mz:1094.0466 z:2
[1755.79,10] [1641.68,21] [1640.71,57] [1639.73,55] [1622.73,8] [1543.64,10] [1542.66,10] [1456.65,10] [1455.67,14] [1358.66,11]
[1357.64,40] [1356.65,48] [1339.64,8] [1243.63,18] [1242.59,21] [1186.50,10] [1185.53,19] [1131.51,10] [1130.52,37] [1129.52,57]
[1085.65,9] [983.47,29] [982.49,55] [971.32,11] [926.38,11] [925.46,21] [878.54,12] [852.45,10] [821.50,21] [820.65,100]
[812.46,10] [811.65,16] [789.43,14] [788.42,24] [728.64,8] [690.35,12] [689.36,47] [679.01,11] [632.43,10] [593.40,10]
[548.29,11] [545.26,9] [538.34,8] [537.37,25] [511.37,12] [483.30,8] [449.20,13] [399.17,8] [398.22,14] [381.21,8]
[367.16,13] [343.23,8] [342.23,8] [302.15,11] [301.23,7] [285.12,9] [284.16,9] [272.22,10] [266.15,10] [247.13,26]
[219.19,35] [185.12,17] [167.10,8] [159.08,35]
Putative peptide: VFWDPSVNLFGHVGSTTASR(+10)
Match confidence: 99%
Precursor mass error: +0.1 ppm; Share of listed intensity explained: 73%; Cleavages seen: 16 of 19; Protein match: Lysine-specific histone demethylase 1A (KDM1A, O60341); Location: 669-688; Species: Homo sapiens; Residues the ladder does not order: V1-F2, W3-D4
Interpreted peaks: W immonium 159.08; y1-H2O 167.10; y1 185.12; a2 219.19; b2 247.13; y2 272.22; y3 343.23; y5 545.26; b4 548.29; y6 632.43; y13^2+ 679.01; y7 689.36; y7 M+1 690.35; y14^2+ 728.64; y8 788.42; y8 M+1 789.43; y16-H2O^2+ 811.65; y16^2+ 820.65; y9 925.46; y9 M+1 926.38; y10 982.49; y10 M+1 983.47; y11 1129.52; y11 M+1 1130.52; y12 1242.59; y12 M+1 1243.63; y13-NH3 1339.64; y13 1356.65; y13 M+1 1357.64; y14 1455.67; y14 M+1 1456.65; y15 1542.66; y15 M+1 1543.64; y16-NH3 1622.73; y16 1639.73; y16 M+1 1640.71

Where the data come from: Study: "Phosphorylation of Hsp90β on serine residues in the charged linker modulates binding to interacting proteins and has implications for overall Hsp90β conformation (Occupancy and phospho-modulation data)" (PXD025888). Sample origin: Homo sapiens. The spectra were recorded on Orbitrap Fusion. MS2 resolution: low (0.5 m/z tolerance).